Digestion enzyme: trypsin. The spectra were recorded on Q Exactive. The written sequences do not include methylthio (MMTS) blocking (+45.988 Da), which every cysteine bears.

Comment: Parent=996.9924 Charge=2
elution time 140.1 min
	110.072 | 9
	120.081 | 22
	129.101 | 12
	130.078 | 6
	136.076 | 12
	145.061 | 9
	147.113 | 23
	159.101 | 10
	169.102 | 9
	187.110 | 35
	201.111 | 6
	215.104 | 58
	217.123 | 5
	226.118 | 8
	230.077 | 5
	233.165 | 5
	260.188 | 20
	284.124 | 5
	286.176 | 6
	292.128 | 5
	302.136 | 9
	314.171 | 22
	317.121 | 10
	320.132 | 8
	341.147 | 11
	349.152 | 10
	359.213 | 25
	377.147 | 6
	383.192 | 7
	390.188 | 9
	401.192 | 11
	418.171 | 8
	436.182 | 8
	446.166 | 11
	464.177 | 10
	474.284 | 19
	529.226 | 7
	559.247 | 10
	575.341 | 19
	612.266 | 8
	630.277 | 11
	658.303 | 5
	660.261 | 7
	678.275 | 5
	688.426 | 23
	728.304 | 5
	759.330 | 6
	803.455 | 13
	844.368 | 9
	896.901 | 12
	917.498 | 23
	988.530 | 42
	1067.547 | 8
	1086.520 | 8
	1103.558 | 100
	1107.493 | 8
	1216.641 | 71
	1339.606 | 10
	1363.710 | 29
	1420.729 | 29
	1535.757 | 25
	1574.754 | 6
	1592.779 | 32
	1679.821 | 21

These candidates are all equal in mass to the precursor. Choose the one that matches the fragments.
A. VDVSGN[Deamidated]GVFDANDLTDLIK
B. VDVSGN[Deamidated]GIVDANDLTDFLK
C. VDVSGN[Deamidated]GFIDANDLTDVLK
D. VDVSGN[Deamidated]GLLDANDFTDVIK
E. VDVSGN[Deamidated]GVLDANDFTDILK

Option C: VDVSGN[Deamidated]GFIDANDLTDVLK. The matched b and y ions number 9 for A, 9 for B, 16 for C, 11 for D and 9 for E.

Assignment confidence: 0.99
Assignments: 120.081: immonium F, 129.101: y1-H2O, 145.061: internal-SG, 147.113: y1, 187.110: a2, 215.104: b2, 230.077: internal-ND, 284.124: internal-DVS-H2O, 286.176: a3, 302.136: internal-DVS, 314.171: b3, 377.147: internal-GN[Deamidated]GF, 383.192: b4-H2O, 575.341: y5, 612.266: b7-H2O, 630.277: b7, 688.426: y6, 759.330: b8-H2O, 803.455: y7, 917.498: y8, 988.530: y9, 1103.558: y10, 1216.641: y11, 1363.710: y12, 1420.729: y13, 1535.757: y14, 1592.779: y15, 1679.821: y16